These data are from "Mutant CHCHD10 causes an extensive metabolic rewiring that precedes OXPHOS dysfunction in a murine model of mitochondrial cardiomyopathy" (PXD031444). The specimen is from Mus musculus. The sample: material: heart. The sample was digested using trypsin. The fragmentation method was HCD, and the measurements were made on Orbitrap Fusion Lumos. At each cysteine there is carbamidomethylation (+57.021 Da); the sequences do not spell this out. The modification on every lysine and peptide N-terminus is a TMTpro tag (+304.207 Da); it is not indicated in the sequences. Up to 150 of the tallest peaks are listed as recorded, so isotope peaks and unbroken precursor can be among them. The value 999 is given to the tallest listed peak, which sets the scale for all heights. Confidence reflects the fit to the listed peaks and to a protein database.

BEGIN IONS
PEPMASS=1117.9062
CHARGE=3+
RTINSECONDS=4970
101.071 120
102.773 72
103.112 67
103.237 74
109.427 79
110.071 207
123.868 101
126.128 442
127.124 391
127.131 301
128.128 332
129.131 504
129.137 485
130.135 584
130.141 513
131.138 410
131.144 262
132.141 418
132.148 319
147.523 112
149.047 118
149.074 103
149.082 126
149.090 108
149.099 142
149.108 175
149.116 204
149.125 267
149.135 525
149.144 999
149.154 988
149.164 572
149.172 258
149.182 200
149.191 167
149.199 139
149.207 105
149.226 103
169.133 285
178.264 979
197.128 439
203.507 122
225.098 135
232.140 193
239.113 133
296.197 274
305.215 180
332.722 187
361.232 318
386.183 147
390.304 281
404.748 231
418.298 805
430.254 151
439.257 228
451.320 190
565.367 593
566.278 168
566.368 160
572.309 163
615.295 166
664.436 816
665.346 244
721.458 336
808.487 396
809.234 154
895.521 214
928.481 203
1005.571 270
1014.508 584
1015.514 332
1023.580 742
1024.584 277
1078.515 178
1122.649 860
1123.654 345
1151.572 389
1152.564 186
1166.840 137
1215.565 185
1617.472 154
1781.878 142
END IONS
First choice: IFVGSSQVPVVFENTDLHSYVVM(+15.99)NHGR
Confidence: high, 90%
Modified residues: oxidation on M23
Molecular formula: C144[13C]7H232N38[15N]2O44S
Precursor error: -2.2 ppm
Matched intensity: 58%
Backbone bonds with an ion: 11 of 26
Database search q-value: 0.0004
Residues whose order the peaks leave open: P9-L17, S19-H25, G26-R27
Identified fragments: 1122.649 b8, 664.436 b3, 418.298 b1, 1023.580 b7, 565.367 b2, 130.135 reporter, 1014.508 y9-CH4SO, 130.141 reporter, 129.131 reporter, 129.137 reporter, 126.128 reporter, 132.141 reporter, 131.138 reporter, 808.487 b5, 127.124 reporter, 1151.572 y10-CH4SO, 1123.654 b8 M+1, 721.458 b4, 128.128 reporter, 1015.514 y9-CH4SO M+1, 132.148 reporter, 127.131 reporter, 390.304 a1, 1024.584 b7 M+1, 296.197 int(VPV), 1005.571 b7-H2O, 131.144 reporter, 665.346 y6-CH4SO, 895.521 b6, 110.071 immonium H, 232.140 y2, 1215.565 y10, 305.215 whole tag, 1078.515 y9, 566.278 y5-CH4SO, 572.309 int(PVVFE), 566.368 b2 M+1, 101.071 immonium Q